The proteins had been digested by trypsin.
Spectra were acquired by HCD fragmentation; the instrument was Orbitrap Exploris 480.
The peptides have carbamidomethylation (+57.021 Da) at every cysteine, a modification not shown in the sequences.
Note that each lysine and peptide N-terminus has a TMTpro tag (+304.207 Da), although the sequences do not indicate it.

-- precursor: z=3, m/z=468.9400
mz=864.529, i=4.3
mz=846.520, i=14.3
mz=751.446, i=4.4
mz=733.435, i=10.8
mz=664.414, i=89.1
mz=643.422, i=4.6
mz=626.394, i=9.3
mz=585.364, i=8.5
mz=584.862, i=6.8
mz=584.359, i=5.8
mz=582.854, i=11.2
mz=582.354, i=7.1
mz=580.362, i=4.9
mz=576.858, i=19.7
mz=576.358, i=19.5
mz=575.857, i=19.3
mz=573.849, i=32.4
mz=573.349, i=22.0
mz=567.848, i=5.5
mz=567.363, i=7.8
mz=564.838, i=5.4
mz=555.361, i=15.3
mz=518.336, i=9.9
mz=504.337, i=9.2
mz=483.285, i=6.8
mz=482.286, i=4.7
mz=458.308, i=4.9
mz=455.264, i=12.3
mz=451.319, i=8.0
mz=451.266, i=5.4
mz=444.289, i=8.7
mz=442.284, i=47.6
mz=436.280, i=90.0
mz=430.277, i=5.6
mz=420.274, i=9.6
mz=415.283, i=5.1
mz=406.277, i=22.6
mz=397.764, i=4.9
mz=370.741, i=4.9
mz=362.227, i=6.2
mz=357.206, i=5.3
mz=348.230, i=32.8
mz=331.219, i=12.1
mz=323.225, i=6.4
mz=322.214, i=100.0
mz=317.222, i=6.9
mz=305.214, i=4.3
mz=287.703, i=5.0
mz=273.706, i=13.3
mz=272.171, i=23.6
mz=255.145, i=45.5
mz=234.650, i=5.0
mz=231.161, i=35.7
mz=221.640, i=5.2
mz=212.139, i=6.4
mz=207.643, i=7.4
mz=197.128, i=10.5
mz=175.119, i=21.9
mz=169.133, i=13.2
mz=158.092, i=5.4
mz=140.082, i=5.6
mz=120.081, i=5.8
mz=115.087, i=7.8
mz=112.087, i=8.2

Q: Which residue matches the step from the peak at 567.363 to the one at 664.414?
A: For a gap of 97.051, the match is proline (P), with residue mass 97.053.

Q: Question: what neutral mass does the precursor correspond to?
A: (m/z − 1.00728) × 3 = 1403.798 Da.

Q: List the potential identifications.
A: RLS(ph)PVPVPR (confidence 0.99)

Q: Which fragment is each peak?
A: {"immonium R-NH3": 112.087, "y1-NH3": 158.092, "int(PV-CO)": 169.133, "y1": 175.119, "int(PV)": 197.128, "b1 2+": 231.161, "y4 2+": 234.650, "y2-NH3": 255.145, "y2": 272.171, "b2 2+": 287.703, "tag ion": 305.214, "b3-H3PO4 2+": 322.214, "b4-H3PO4 2+": 370.741, "b5-H3PO4 2+": 420.274, "prec-H3PO4 3+": 436.280, "y4-NH3": 451.266, "b7-H3PO4 2+": 518.336, "y5": 567.363, "b3-H3PO4": 643.422, "y6": 664.414, "y7-H3PO4": 733.435, "y8-H3PO4": 846.520}

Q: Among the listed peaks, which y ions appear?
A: y1, y2, y4, y5 and y6.

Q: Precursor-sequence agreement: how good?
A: Using the theoretical m/z of 468.9398, one obtains an error of +0.5 ppm.

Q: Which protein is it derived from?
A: RNA-binding protein Raly (RALY, Q9UKM9), residues 133 to 141.

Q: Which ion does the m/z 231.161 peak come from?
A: The ion b1 2+ accounts for m/z 231.161: the first residue (R), charge 2+.